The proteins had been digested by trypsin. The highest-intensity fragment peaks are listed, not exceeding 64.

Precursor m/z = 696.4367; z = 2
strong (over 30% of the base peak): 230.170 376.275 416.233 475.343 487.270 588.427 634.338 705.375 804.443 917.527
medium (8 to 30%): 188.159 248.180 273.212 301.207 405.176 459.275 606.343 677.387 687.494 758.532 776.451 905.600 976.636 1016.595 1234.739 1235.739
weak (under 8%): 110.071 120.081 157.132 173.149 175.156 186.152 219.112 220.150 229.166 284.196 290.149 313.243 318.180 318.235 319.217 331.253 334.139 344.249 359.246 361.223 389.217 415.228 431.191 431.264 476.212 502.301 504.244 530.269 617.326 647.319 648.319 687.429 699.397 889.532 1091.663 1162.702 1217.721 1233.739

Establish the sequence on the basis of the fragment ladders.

The 2+ precursor at m/z 696.4367 corresponds to a neutral mass of 1390.859 Da.

The y series is read from the C-terminus and starts from water plus a proton (19.018):
y1 376.275: +357.257 = K(+229.16)
y2 475.343: +99.068 = V
y3 588.427: +113.084 = L/I
y4 687.494: +99.067 = V
y5 758.532: +71.038 = A
y6 905.600: +147.068 = F
y7 976.636: +71.036 = A
y8 1091.663: +115.027 = D
Between the last y ion and the whole peptide (MH+): 300.20 = A with the terminal +229.16

b ions in order from the N-terminus, measured from a proton (1.007):
b1 301.207: +300.200 = A with the terminal +229.16
b2 416.233: +115.026 = D
b3 487.270: +71.037 = A
b4 634.338: +147.068 = F
b5 705.375: +71.037 = A
b6 804.443: +99.068 = V
b7 917.527: +113.084 = L/I
b8 1016.595: +99.068 = V
Last b ion to MH+ minus water: 357.26 = K(+229.16)

(tmt)-ADAFAVIVK(tmt) is the matched peptide, and its calculated mass is 1390.859 Da. The ladders do not distinguish L from I.

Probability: 0.99
Annotation: 376.275 = y1 +K(tmt); 475.343 = y2 +V; 588.427 = y3 +I; 687.494 = y4 +V; 344.249 = y4++; 758.532 = y5 +A; 905.600 = y6 +F; 976.636 = y7 +A; 1091.663 = y8 +D; 301.207 = b1 +(tmt)-A; 416.233 = b2 +D; 487.270 = b3 +A; 634.338 = b4 +F; 705.375 = b5 +A; 804.443 = b6 +V; 917.527 = b7 +I; 1016.595 = b8 +V; 359.246 = y1-NH3; 273.212 = a1; 459.275 = a3; 606.343 = a4; 776.451 = a6; 889.532 = a7; 687.429 = precursor-H2O++; 219.112 = internal AF; 284.196 = internal AVI; 290.149 = internal AFA; 318.180 = internal FAV; 334.139 = internal DAF; 389.217 = internal AFAV; 405.176 = internal DAFA; 431.264 = internal FAVI; 120.081 = imm F; 230.170 = cleaved tag